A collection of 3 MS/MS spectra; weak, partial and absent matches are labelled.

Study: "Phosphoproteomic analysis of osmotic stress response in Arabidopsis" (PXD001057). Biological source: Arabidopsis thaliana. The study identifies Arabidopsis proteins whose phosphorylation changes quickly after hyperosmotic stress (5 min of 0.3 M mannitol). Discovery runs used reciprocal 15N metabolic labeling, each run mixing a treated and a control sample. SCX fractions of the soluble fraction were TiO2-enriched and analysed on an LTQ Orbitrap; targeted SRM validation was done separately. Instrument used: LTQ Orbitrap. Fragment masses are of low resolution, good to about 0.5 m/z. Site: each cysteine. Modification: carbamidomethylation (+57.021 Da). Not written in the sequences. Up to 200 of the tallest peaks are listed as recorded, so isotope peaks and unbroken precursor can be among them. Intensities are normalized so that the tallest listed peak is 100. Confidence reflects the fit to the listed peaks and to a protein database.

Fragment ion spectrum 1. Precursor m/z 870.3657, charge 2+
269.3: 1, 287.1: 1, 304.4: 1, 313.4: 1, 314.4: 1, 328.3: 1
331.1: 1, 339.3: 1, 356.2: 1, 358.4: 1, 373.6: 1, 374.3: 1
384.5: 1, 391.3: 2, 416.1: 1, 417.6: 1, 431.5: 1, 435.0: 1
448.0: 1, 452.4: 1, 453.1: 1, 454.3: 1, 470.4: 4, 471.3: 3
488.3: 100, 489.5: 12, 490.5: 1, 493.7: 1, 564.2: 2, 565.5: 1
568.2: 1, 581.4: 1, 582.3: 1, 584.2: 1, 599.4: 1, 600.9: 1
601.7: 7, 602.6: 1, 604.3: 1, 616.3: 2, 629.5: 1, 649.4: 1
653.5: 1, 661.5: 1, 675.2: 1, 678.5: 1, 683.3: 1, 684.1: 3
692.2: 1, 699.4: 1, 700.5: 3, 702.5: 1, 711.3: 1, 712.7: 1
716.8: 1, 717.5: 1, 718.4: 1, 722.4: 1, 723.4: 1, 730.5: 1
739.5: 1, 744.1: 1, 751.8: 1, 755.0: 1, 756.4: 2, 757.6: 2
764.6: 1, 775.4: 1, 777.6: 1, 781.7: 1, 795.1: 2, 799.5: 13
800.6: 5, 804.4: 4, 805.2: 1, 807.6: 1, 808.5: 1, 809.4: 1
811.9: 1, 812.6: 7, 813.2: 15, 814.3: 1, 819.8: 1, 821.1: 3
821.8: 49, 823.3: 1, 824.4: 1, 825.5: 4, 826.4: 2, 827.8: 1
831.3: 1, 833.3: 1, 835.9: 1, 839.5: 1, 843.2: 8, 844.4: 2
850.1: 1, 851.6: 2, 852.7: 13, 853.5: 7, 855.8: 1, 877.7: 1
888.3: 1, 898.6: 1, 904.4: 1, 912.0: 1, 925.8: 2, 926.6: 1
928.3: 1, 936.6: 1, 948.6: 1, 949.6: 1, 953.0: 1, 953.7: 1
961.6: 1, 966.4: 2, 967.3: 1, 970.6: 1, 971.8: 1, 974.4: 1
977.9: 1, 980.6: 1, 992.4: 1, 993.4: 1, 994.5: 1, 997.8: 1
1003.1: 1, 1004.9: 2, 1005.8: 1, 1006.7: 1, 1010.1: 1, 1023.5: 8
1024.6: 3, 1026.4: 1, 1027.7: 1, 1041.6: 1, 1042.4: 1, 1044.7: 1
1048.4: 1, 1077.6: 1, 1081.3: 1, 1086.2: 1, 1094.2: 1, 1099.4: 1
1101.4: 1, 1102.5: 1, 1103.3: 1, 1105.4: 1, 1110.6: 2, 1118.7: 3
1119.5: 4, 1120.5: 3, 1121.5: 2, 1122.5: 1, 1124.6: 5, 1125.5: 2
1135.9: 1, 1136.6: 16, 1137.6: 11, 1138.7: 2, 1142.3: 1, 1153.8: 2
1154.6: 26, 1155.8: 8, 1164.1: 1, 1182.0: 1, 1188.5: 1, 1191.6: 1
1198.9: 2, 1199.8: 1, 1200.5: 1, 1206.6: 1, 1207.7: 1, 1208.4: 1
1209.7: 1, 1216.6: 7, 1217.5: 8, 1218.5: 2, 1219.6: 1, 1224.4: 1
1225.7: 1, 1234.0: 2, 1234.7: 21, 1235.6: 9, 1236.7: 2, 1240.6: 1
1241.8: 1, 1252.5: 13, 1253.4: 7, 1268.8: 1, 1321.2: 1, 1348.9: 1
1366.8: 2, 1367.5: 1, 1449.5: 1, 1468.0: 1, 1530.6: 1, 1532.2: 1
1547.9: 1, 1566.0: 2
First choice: NGNSNQ(deam)TGSPT(ph)LPSER, leaning; alternatively NGNSN(deam)QTGS(ph)PTLPSER, doubtful; alternatively N(deam)GNSNQTGSPT(ph)LPSER, doubtful
Source protein: Double-stranded RNA-binding protein 4 (DBR4, Q8H1D4)
Fragment matches (first sequence):
ion	m/z
y4	488.3
precursor-H3PO4²⁺	821.8
b12-H3PO4	1154.6
y15²⁺	813.2
b12	1252.5
y4+i	489.5
y9	1023.5
b12-H3PO4+i	1155.8
b12+i	1253.4
y10	1124.6
y15-H2O²⁺	804.4
y9+i	1024.6
y10+i	1125.5

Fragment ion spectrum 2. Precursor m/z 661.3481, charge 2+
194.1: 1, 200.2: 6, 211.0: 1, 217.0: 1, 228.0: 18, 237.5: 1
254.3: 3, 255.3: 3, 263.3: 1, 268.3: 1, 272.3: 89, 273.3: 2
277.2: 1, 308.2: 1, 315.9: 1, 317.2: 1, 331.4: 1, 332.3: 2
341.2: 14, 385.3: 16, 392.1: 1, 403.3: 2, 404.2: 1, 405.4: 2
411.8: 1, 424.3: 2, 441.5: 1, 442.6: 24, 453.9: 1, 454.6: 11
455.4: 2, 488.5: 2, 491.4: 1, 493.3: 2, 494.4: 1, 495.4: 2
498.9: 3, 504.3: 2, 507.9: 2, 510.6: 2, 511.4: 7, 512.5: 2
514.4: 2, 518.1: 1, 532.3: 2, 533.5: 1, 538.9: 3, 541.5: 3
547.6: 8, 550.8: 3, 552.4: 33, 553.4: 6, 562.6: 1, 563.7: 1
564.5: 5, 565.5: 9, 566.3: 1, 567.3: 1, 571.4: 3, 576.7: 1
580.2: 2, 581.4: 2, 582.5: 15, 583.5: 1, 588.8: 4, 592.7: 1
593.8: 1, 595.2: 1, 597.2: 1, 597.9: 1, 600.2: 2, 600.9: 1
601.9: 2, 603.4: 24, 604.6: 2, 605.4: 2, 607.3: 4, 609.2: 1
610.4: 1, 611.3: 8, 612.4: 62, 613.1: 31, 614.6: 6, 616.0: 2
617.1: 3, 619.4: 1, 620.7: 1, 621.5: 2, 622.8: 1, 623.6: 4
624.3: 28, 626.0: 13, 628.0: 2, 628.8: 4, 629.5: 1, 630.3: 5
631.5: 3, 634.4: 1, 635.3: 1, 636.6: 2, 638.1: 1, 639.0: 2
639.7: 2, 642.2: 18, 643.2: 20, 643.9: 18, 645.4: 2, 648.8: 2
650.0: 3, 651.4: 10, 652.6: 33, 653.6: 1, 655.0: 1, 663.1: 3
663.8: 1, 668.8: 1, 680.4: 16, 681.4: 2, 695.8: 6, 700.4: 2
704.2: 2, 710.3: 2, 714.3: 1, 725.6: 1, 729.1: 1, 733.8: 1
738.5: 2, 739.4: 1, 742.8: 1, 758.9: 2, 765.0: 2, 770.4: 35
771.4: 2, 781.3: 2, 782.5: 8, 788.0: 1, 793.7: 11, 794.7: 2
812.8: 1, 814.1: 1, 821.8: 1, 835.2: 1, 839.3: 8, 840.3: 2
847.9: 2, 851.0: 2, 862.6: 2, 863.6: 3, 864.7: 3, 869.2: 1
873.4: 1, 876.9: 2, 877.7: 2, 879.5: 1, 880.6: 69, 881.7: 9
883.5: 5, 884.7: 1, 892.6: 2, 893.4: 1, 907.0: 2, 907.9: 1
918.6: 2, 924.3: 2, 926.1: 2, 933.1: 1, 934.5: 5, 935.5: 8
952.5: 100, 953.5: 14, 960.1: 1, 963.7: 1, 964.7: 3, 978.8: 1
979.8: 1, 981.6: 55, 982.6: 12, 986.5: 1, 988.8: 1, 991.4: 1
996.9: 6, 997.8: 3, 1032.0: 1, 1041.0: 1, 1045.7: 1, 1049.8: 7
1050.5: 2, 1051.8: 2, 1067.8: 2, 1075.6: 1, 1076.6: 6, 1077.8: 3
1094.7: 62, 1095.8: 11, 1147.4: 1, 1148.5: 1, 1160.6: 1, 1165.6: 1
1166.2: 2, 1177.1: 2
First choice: GLVDSGIS(ph)KIPR, fairly confident; alternatively GLVDS(ph)GISKIPR, doubtful
Mods: phosphorylation on S8
Chemical formula: C54H97N16O20P
Source protein: 1-aminocyclopropane-1-carboxylate oxidase homolog 2 (At1g06640, Q9C5K7)
Order taken from the database: G1-G6, S8-I10, P11-R12
Fragment matches (first sequence):
ion	m/z
b10-H3PO4	952.5
y2	272.3
precursor-H3PO4²⁺	612.4
precursor-H2O²⁺	652.6
b7-H2O	624.3
y5	680.4
y3 or b4	385.3
y5-H3PO4	582.5
b10-H3PO4+i	953.5
y6	793.7
b11-H3PO4	1049.8
b6-H2O	511.4
y2-H2O	254.3
b10	1050.5
y6+i	794.7
b6-H2O+i	512.5
y5+i	681.4
y5-H3PO4+i	583.5

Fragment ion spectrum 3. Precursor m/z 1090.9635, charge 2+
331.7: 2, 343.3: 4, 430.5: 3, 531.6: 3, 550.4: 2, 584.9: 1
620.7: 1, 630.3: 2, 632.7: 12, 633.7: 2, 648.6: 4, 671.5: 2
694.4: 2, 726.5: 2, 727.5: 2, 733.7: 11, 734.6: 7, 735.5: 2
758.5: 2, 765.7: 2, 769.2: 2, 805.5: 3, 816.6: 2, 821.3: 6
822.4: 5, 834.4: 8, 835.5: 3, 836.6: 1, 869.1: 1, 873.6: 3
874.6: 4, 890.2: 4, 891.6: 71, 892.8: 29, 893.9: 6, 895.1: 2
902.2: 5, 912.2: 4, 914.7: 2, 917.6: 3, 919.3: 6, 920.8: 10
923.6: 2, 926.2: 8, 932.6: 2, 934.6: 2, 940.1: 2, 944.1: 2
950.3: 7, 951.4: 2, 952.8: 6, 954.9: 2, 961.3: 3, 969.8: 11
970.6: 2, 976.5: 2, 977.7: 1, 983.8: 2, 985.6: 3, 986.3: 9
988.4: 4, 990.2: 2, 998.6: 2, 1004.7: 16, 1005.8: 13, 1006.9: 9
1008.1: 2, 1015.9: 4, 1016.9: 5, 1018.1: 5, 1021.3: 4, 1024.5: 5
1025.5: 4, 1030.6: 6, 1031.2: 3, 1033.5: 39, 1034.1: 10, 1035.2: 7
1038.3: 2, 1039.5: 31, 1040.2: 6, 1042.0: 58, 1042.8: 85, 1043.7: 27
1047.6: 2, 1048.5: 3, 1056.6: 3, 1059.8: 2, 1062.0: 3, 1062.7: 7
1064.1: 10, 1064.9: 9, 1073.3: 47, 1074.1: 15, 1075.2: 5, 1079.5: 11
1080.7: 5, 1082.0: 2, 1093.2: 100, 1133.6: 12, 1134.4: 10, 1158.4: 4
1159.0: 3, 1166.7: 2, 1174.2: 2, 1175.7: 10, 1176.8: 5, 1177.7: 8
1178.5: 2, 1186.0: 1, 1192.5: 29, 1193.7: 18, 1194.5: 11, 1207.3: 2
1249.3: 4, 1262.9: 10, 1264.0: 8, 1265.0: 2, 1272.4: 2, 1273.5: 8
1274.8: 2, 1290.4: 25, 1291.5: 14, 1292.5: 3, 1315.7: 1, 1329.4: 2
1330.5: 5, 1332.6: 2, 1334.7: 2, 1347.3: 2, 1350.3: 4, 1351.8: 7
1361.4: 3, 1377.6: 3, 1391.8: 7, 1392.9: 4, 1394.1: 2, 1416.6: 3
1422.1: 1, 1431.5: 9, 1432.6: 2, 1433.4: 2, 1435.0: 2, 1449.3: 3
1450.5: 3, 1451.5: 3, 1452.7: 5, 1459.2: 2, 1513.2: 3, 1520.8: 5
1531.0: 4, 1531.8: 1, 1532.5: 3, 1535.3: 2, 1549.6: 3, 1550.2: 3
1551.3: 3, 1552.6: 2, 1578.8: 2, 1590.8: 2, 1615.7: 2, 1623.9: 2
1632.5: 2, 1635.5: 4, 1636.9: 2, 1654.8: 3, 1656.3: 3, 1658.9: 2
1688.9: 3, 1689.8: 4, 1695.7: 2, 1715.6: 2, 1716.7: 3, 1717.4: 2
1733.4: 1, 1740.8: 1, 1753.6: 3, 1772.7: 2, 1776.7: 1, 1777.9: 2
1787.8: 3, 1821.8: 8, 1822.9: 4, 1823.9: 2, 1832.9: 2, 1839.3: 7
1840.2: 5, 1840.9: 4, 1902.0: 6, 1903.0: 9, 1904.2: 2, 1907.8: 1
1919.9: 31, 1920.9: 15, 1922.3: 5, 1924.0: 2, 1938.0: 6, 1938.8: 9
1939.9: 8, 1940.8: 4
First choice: NESYS(ph)EEEELGTTTTSVPK, tentative; alternatively NES(ph)YSEEEELGTTTTSVPK, tentative
Source protein: Filament-like plant protein 6 (FPP6, Q9C698)
Fragment matches (first sequence):
ion	m/z
y9	891.6
precursor-H3PO4²⁺	1042.0
b17-H2O	1919.9
y9+i	892.8
b10-H3PO4	1192.5
b10	1290.4
y10	1004.7
b10+i	1291.5
y11	1133.6
y6	632.7
y17²⁺	969.8
y7	733.7
b9-H3PO4	1079.5
y18²⁺	1034.1
y17-H3PO4²⁺	920.8
y11+i	1134.4
y12	1262.9
b16-NH3	1821.8
b9	1177.7
y12+i	1264.0
b10-NH3	1273.5
y13	1391.8
y7+i	734.6
b7	919.3
b8-H2O	1030.6
b7-NH3	902.2
y14	1520.8
b11-NH3	1330.5
b16-NH3+i	1822.9
y3	343.3
y9-NH3	874.6
y13+i	1392.9
y9-H2O	873.6
b13	1549.6
y5	531.6
y4	430.5
b8	1048.5
y6+i	633.7
b9+i	1178.5
b16-H3PO4	1740.8